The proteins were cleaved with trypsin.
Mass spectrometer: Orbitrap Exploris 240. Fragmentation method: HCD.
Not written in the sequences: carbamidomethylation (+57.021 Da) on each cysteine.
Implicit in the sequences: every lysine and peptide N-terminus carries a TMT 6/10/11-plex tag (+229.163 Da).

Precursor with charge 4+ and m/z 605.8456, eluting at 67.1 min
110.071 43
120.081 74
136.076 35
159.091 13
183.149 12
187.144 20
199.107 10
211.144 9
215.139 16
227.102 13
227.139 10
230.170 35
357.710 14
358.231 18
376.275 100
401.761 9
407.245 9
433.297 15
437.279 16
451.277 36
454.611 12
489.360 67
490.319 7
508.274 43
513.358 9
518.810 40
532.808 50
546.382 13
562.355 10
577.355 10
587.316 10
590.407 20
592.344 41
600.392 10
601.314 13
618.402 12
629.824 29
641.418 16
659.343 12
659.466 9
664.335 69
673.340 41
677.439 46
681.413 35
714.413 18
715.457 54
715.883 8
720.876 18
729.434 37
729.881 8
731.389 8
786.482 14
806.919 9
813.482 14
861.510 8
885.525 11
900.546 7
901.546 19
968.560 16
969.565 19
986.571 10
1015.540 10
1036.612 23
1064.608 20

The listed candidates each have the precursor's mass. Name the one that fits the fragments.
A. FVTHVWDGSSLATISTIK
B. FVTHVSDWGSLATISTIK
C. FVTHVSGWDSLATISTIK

B
Ion types: b and y; matched: 12 for A, 15 for B and 12 for C.

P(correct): 0.99
Peak assignments: H immonium 110.071 | F immonium 120.081 | W immonium 159.091 | int(TI-CO) 187.144 | int(TI) 215.139 | cleaved tag 230.170 | b4^2 357.710 | y1 376.275 | b5^2 407.245 | y6-H2O^2 437.279 | y2 489.360 | b7^2 508.274 | b3 577.355 | y3 590.407 | b8^2 601.314 | b9^2 629.824 | b10-H2O^2 664.335 | b10^2 673.340 | y4 677.439 | b4 714.413 | b11-H2O^2 720.876 | b11^2 729.881 | b13-H2O^2 806.919 | b5 813.482 | b7 1015.540